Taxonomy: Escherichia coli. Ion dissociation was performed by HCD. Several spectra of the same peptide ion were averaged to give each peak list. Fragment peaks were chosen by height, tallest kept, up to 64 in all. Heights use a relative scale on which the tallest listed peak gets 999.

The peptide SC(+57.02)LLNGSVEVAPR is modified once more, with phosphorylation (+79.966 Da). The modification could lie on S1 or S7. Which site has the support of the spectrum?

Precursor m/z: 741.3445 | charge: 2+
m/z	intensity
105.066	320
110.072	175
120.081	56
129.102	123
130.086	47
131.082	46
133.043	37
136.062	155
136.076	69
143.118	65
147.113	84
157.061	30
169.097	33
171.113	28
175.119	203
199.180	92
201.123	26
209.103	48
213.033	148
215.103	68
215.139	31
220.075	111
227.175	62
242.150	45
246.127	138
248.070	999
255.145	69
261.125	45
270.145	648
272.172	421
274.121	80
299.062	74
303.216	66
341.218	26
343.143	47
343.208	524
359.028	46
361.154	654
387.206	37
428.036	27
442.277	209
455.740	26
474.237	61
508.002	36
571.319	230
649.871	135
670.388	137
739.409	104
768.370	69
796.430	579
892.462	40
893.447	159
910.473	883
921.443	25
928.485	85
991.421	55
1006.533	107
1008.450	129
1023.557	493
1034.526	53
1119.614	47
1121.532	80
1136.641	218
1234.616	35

The peptide is SC(+57.02)LLNGS(+79.97)VEVAPR, with the modification on S7. On the basis of b2 at 248.070, b3 at 361.154 and y9 at 1008.450, the site that fits is S7, not S1.

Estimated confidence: 0.99
Matched peaks:
248.070 b2
910.473 y9-H3PO4
361.154 b3
796.430 y8-H3PO4
343.208 y3
1023.557 y10-H3PO4
272.172 y2
571.319 y5
1136.641 y11-H3PO4
442.277 y4
175.119 y1
246.127 internal-C(+57.02)L-CO
670.388 y6
1008.450 y9
220.075 a2
739.409 y7-H3PO4
199.180 internal-LL-CO
1121.532 y10
274.121 internal-C(+57.02)L
255.145 y2-NH3
143.118 internal-VA-CO
227.175 internal-LL
474.237 b4
991.421 y9-NH3
343.143 b3-H2O
387.206 internal-C(+57.02)LL
133.043 immonium C(cam)
1234.616 y11
169.097 internal-AP
171.113 internal-VA
341.218 internal-LLN
455.740 y9-H3PO4²⁺